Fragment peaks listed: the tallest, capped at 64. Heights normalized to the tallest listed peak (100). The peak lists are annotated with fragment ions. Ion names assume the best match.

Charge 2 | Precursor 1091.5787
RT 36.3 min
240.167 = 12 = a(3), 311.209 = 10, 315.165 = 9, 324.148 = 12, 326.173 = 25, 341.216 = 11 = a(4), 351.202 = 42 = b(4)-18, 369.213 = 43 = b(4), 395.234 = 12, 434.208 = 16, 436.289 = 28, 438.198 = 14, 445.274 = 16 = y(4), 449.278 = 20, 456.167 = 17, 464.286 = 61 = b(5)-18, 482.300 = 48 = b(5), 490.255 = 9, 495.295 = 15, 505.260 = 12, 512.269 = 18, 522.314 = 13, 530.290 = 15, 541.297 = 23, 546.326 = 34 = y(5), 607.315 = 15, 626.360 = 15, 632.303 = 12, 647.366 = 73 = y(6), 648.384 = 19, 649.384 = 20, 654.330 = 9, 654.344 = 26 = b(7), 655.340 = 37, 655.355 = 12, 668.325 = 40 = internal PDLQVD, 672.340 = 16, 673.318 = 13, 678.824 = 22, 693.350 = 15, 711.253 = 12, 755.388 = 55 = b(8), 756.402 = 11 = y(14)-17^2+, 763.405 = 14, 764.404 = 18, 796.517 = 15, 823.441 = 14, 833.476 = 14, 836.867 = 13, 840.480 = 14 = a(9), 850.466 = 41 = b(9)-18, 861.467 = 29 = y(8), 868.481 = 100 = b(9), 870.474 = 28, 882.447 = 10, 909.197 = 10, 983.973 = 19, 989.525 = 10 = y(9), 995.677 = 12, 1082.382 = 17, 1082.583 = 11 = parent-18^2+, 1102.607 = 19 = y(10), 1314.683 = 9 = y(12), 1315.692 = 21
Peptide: PGLTIGDTIPDLQVDTTQGKI
Conf.: 0.99
Runners-up: none
Modifications: none; Formula: C95H160N24O34; Calculated monoisotopic mass: 2181.1529 Da; Precursor error: -4.6 ppm; Share of listed intensity explained: 51%; Measured neutral mass: 2181.143 Da; Stretches of unproven order: P1-T4, G6-D7, P10-D11, V14-D15, Q18-I21

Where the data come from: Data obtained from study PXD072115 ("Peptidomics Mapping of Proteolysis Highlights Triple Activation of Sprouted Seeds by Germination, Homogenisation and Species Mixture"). Recorded on timsTOF Pro.